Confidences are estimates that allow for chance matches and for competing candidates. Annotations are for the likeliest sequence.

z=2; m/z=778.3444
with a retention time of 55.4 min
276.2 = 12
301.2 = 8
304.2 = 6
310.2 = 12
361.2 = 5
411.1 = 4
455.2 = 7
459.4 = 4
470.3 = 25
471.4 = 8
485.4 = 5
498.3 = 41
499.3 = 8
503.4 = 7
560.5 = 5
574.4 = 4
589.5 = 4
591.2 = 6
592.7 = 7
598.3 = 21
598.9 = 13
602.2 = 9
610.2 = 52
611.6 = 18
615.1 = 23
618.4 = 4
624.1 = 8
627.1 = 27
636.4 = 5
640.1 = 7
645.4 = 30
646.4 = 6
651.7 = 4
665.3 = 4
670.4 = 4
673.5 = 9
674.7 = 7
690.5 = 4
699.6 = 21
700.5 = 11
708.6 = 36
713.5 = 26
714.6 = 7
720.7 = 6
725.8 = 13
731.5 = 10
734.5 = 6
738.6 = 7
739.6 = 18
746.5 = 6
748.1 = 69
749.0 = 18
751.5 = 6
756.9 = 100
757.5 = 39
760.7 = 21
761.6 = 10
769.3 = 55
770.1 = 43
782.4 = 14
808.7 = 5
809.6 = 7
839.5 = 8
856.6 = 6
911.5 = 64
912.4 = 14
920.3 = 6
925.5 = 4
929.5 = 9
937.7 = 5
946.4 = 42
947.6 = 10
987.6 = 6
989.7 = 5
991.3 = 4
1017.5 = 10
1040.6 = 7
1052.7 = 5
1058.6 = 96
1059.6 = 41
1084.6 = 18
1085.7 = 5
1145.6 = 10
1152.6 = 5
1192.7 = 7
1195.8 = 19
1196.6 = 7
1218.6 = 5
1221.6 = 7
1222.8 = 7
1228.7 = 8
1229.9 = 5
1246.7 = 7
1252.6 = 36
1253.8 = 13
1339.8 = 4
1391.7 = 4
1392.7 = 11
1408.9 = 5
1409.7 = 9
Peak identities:
a2	276.2
b2	304.2
y2	310.2
b3	361.2
a4	470.3
b4	498.3
b4 isotope	499.3
y10^2	598.3
y5	610.2
y11^2	627.1
b5	645.4
b5 isotope	646.4
y12-H2O^2	699.6
y12^2	708.6
precursor-H2O^2	769.3
y7	782.4
y8	911.5
y8 isotope	912.4
b8	946.4
b8 isotope	947.6
b9	1017.5
y9-H2O	1040.6
y9	1058.6
y9 isotope	1059.6
b10	1145.6
y10	1195.8
y10 isotope	1196.6
a11	1218.6
b11-H2O	1228.7
b11	1246.7
y11	1252.6
y11 isotope	1253.8
b12-H2O	1391.7
b12-NH3	1392.7
b12	1409.7
Sequence: [Delta:H(2)C(2)]-NYGHFEGDAQTYK (confidence 90%)
Calculated mass: 1554.6739 Da | Error: +0.2 ppm | Intensity explained: 52% | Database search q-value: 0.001 | Protein match: Acetoin:2,6-dichlorophenolindophenol oxidoreductase subunit alpha (acoA, O31404) | Protein positions: 248-260 | Protein's organism: Bacillus subtilis | Residues the ladder does not order: G7-D8

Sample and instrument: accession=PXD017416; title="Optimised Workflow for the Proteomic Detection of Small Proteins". Sampled organism(s): Bacillus subtilis subsp. subtilis str. 168. Recorded for this sample: strain: 168 trp+; material: cells; extract: trypsin digest; method: LTQ Orbitrap Elite, CID. Digestion was done with trypsin. The data were collected using CID fragmentation. MS2 resolution: low (0.5 m/z tolerance).